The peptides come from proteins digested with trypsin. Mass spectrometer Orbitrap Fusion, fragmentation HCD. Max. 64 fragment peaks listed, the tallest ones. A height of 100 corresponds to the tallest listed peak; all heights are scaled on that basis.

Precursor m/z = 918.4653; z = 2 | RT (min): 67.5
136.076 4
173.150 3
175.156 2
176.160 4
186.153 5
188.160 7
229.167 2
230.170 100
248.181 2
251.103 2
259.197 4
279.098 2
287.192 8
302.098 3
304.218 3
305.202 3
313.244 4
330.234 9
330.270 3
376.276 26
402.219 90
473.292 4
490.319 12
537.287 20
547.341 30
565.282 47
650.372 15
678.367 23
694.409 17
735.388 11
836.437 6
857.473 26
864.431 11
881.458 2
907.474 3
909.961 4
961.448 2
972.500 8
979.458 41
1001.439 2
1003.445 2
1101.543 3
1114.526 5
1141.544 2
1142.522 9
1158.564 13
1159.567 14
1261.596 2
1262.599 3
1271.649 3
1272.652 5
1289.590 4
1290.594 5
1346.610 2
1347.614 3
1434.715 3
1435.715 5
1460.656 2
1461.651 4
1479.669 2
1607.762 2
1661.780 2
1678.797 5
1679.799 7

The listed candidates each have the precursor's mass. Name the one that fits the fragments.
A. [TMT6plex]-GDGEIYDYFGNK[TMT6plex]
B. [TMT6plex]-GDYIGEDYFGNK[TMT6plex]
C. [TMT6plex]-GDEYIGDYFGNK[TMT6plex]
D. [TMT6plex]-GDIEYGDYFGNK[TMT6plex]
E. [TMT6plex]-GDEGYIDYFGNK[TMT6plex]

(B)
b and y ions matched in the spectrum: 15 for A, 21 for B, 15 for C, 15 for D and 15 for E.

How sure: secure, 99%
Assigned peaks:
136.08 → immonium Y
230.17 → tag ion
251.10 → int. DY-CO
259.20 → a1
279.10 → int. DY
287.19 → b1
302.10 → int. GED
376.28 → y1
402.22 → b2
473.29 → y2-NH3
490.32 → y2
537.29 → a3
547.34 → y3
565.28 → b3
650.37 → a4
678.37 → b4
694.41 → y4
735.39 → b5
836.44 → a6
857.47 → y5
864.43 → b6
909.96 → precursor-NH3++
961.45 → b7-H2O
972.50 → y6
979.46 → b7
1101.54 → y7
1114.53 → a8
1141.54 → y8-NH3
1142.52 → b8
1158.56 → y8
1159.57 → y8 isotope
1261.60 → a9
1262.60 → a9 isotope
1271.65 → y9
1272.65 → y9 isotope
1289.59 → b9
1290.59 → b9 isotope
1346.61 → b10
1347.61 → b10 isotope
1434.72 → y10
1435.72 → y10 isotope
1460.66 → b11